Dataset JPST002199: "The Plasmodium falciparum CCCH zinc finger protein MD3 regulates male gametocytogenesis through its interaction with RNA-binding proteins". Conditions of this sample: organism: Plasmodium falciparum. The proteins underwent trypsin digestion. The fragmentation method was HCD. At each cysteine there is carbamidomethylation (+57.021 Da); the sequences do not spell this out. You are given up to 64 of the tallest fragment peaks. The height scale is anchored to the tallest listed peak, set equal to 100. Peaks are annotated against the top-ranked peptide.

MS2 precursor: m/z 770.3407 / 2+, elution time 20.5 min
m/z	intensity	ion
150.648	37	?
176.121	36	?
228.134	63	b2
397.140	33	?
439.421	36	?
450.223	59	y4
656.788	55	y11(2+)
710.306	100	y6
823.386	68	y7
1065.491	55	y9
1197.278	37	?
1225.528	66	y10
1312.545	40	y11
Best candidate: LNSCNQIMESSEK, probability 99%
Mods: only the fixed ones | Chemical formula: C60H102N18O25S2 | Calculated mass: 1538.6705 Da | Measured neutral mass: 1538.667 Da